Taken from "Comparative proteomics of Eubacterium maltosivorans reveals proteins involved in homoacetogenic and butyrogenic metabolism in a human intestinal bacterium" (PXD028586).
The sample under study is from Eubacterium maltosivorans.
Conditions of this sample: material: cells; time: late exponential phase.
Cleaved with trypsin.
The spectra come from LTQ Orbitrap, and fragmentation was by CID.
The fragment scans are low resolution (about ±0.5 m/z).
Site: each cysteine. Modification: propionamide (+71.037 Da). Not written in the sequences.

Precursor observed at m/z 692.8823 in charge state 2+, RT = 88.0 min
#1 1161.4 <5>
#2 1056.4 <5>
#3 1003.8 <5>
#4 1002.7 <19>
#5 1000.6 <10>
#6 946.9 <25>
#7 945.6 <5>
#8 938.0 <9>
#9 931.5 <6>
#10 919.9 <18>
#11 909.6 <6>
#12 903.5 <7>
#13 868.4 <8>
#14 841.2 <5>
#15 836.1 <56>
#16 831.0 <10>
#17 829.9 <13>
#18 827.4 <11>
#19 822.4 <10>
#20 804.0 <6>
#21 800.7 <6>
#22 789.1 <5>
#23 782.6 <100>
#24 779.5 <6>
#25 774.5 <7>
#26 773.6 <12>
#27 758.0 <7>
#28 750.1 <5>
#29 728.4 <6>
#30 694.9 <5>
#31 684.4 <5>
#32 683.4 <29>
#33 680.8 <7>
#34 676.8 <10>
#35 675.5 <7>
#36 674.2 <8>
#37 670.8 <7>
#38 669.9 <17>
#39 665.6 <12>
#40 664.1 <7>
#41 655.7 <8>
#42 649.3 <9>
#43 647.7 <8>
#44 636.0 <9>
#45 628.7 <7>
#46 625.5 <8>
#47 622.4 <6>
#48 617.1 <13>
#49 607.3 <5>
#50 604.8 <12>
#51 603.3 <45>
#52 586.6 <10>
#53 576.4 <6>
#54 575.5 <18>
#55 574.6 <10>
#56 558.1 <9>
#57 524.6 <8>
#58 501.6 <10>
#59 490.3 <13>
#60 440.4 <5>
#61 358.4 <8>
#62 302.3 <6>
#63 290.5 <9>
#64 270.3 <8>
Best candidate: VLGLGYPGGPAIDR
Est. probability: 99%
Modifications: none | Calculated monoisotopic mass: 1383.7510 Da | Error: -0.7 ppm | Bond coverage: 5 of 13 | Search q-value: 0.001 | Source protein: tRNA N6-adenosine threonylcarbamoyltransferase (tsaD, A0A4P9CBR0) | Protein positions: 172-185 | Organism: Eubacterium maltosivorans | Precursor neutral mass: 1383.750 Da
Fragment assignments:
290.5: y2
782.6: y8
945.6: y9
1002.7: y10
270.3: b3
440.4: b5
603.3: b6
575.5: a6
1003.8: y10 iso1